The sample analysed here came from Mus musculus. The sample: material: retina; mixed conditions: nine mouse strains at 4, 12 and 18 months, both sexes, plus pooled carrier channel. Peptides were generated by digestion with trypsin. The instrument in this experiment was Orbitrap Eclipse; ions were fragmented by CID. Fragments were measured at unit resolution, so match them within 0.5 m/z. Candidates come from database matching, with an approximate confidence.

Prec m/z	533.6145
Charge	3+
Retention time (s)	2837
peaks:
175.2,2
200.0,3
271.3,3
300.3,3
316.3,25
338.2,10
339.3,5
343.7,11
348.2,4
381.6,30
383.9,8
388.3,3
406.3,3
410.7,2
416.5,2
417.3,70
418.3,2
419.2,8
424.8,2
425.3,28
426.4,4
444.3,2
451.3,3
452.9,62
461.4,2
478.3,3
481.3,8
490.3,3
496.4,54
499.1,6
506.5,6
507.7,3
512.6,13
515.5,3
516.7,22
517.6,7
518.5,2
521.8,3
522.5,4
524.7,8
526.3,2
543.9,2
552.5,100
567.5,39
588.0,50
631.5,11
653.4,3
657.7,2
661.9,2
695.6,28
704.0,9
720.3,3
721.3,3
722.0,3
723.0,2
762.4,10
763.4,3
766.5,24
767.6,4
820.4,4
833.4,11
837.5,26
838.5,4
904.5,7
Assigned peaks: {"175.2": "y1", "316.3": "b3++", "338.2": "y2", "348.2": "y6++", "383.9": "y7++", "406.3": "b1", "417.3": "b5++", "419.2": "y8++", "425.3": "y3", "426.4": "y3 13C", "452.9": "b6++", "478.3": "y4-H2O", "496.4": "y4", "506.5": "a2", "552.5": "b8++", "567.5": "y5", "588.0": "b9++", "631.5": "b3 or b10++", "695.6": "y6", "704.0": "b11-H2O++", "762.4": "b4", "763.4": "b4 13C", "766.5": "y7", "767.6": "y7 13C", "833.4": "b5", "837.5": "y8", "838.5": "y8 13C", "904.5": "b6"}
Match: [TMTpro]-TQPMAAQAASYR
Confidence: near certain, 99%
PTMs: a TMTpro tag on the N-terminus
Explained intensity: 77%
Backbone bonds with an ion: 10 of 11
Protein match: RNA-binding protein 14 (Rbm14, Q8C2Q3)
Position in protein: 263-274
Species: Mus musculus
Neutral mass: 1597.822 Da
Stretches of unproven order: Q2-P3